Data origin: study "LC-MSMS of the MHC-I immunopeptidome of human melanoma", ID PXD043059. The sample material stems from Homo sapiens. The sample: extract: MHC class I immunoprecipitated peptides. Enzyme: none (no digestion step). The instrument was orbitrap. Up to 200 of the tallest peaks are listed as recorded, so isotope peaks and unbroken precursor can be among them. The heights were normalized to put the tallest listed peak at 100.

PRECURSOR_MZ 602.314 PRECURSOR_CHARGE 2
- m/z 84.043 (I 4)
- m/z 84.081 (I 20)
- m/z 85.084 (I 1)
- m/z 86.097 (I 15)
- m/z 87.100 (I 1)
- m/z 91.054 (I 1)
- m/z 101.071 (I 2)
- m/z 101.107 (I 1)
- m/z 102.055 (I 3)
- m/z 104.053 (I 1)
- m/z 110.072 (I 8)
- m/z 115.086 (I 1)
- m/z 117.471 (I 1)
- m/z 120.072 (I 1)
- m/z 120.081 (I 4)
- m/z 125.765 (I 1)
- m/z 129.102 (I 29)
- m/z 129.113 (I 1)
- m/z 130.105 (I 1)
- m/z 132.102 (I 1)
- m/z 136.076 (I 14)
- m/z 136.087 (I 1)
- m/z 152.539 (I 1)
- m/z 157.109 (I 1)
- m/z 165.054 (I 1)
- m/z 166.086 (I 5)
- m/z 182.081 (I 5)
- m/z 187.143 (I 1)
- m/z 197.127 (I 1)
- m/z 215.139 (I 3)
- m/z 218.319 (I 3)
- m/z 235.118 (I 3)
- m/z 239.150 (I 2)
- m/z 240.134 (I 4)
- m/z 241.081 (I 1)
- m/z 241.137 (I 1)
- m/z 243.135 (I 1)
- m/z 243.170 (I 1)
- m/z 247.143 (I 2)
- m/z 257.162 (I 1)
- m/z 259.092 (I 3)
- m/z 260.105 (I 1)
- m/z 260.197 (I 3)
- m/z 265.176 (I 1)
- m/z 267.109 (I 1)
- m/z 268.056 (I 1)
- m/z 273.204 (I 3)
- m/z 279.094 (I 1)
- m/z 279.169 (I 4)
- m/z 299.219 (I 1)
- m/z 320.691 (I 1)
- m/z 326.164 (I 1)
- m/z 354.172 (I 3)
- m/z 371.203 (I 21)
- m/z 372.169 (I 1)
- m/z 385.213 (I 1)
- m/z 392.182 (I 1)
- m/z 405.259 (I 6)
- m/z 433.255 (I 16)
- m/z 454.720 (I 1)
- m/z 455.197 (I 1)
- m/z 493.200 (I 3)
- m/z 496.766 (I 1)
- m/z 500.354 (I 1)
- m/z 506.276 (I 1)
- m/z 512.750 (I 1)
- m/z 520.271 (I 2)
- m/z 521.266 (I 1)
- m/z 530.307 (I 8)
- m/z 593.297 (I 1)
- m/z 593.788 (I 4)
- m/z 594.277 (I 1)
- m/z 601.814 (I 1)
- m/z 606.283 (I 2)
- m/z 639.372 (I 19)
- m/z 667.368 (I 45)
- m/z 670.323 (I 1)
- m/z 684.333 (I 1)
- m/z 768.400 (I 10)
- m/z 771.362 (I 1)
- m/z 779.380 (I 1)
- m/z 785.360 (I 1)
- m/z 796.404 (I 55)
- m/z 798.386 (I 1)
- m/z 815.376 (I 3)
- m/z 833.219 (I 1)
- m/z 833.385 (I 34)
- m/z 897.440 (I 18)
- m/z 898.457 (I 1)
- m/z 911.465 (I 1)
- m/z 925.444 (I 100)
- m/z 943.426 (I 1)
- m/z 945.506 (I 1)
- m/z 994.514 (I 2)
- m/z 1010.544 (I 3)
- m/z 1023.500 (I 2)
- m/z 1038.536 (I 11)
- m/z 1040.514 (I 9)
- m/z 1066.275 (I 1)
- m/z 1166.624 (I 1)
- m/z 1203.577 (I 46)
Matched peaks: 84.043 = E-H2O immonium, 86.097 = L/I immonium, 87.100 = L/I immonium isotope, 102.055 = E immonium, 110.072 = H immonium, 120.081 = F immonium, 129.113 = a1, 136.076 = Y immonium, 166.086 = y1, 215.139 = int EL-CO, 235.118 = int PH, 241.081 = int EE-H2O, 243.135 = int EL, 259.092 = int EE, 267.109 = int HE, 279.169 = y2, 405.259 = a3, 433.255 = b3, 454.720 = b7-NH3++, 493.200 = int PHEE, 530.307 = b4, 593.297 = prec-H2O++, 593.788 = prec-NH3++, 606.283 = int PHEEL, 639.372 = a5, 667.368 = b5, 771.362 = y6, 779.380 = b6-NH3, 796.404 = b6, 925.444 = b7, 1010.544 = a8, 1038.536 = b8
Proposed sequence: RYLPHEELF, probability 99%
Modified residues: none
Share of listed intensity explained: 57%
Bond coverage: 6 of 8
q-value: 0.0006
From protein: Zinc finger protein 45 (ZNF45, Q02386)
Measured neutral mass: 1202.613 Da
Residues the ladder does not order: R1-L3